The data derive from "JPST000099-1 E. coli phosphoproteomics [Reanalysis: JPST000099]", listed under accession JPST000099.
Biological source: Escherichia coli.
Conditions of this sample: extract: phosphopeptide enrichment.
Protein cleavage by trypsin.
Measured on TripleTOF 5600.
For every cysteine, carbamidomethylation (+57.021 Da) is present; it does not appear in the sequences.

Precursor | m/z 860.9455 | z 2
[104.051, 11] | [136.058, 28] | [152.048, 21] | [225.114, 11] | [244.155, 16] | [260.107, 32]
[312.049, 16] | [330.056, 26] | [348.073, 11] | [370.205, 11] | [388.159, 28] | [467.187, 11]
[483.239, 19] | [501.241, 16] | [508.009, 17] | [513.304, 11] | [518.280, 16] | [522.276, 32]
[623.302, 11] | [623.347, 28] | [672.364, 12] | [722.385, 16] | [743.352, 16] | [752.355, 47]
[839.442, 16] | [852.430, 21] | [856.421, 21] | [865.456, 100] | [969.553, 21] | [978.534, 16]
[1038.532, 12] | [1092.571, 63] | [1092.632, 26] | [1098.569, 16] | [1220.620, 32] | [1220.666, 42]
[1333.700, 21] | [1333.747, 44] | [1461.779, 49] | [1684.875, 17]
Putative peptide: MQQLQNIIETAFER [99%]
Chemical formula: C74H121N21O24S
Monoisotopic mass: 1719.8614 Da
Protein match: 2,3,4,5-tetrahydropyridine-2,6-dicarboxylate N-succinyltransferase (dapD, Q8X8Y7)
Protein positions: 1-14
Protein's organism: Escherichia coli
Precursor neutral mass: 1719.876 Da
Stretches of unproven order: M1-Q2, A11-R14
Fragment ions: 522.276 [y4]; 623.302 [y5 +T]; 752.355 [y6 +E]; 865.456 [y7 +I]; 978.534 [y8 +I]; 1092.571 [y9 +N]; 1220.620 [y10 +Q]; 1333.700 [y11 +L]; 1461.779 [y12 +Q]; 260.107 [b2 +MQ]; 388.159 [b3 +Q]; 501.241 [b4 +L]; 743.352 [b6 +QN]; 856.421 [b7 +I]; 1098.569 [b9 +IE]; 722.385 [y12-H2O++]; 483.239 [b4-H2O]; 852.430 [prec-NH3++]; 104.051 [imm(M)]